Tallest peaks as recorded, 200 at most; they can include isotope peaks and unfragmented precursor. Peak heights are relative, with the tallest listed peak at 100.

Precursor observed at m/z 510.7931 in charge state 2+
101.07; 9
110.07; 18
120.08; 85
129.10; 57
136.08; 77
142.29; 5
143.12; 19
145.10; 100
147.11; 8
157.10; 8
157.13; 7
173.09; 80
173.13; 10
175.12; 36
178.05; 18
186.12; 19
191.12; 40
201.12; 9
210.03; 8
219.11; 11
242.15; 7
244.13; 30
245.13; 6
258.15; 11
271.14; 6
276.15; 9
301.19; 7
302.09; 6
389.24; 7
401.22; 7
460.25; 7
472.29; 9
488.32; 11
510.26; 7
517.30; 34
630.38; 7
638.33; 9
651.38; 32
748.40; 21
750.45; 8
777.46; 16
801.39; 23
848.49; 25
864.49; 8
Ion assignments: 147.11: y1 | 276.15: y2 | 389.24: y3 | 517.30: y5 | 630.38: y6 | 777.46: y7 | 848.49: y8 | 173.09: b2 | 244.13: b3 | 129.10: y1-H2O | 258.15: y2-H2O | 145.10: a2 | 191.12: int(AF-CO) | 219.11: int(AF) | 242.15: int(IGA) | 120.08: imm(F)
Peptide matches:
1) TAAFIGAIEK (0.99)
Chemical formula: C47H77N11O14
Monoisotopic mass: 1019.5651 Da
Share of listed intensity explained: 56%
Bonds covered: 7 of 9
Stretches of unproven order: T1-A2, G6-A7

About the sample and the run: The sample under study is from Macrostomum lignano. Sample details: strain: DV1; material: tail tissue; extract: deglycosylated. Enzyme: trypsin. Precursors were fragmented using HCD; instrument: Q Exactive.